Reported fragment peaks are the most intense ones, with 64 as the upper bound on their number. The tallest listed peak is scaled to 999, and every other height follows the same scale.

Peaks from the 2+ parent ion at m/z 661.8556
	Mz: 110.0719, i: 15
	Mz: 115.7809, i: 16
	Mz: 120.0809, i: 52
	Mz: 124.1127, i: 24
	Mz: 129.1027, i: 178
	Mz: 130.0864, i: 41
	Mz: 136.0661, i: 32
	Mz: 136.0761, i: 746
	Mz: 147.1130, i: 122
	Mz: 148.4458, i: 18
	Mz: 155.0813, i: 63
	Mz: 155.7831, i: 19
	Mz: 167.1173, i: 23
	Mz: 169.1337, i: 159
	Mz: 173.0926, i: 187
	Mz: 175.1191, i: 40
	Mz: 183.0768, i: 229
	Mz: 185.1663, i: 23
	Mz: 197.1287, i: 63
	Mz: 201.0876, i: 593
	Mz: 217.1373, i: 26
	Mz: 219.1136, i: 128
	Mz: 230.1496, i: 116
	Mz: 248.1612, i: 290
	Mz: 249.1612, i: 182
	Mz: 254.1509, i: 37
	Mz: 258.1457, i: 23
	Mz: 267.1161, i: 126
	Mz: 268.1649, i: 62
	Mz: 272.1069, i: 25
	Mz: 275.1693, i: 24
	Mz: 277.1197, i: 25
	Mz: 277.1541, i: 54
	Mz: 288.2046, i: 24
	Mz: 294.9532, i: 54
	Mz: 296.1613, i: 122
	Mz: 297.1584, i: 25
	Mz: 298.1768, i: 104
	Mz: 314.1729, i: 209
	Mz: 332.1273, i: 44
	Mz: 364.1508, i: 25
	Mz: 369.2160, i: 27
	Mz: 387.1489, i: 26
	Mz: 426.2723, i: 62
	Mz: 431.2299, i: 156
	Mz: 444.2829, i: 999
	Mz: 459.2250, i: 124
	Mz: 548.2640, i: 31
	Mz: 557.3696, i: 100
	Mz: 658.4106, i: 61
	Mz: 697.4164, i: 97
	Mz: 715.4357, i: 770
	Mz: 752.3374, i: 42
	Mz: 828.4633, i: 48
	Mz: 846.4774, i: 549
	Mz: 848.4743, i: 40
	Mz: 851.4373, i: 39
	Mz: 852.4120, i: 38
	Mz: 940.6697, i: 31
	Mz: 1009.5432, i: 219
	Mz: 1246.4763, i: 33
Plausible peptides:
1) EALYMGTLPVTK 99%
Chemical formula: C60H99N13O18S | From protein: Amyloid-beta A4 precursor protein-binding family B member 3 (APBB3, O95704) | Location: 292-303 | Protein's organism: Homo sapiens
Fragment matches:
- y1-H2O, 129.1027
- y1-NH3, 130.0864
- Y immonium, 136.0761
- y1, 147.1130
- PV-CO internal, 169.1337
- a2, 173.0926
- b2-H2O, 183.0768
- PV internal, 197.1287
- b2, 201.0876
- y2-H2O, 230.1496
- y2, 248.1612
- LY-CO internal, 249.1612
- LY internal, 277.1541
- b3-H2O, 296.1613
- PVT internal, 298.1768
- b3, 314.1729
- GTLP internal, 369.2160
- y4-H2O, 426.2723
- y4, 444.2829
- b4-H2O, 459.2250
- y5, 557.3696
- y6, 658.4106
- y7, 715.4357
- y8-H2O, 828.4633
- y8, 846.4774
- y9, 1009.5432

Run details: Material from Homo sapiens was analysed. Peptide fragmentation: HCD.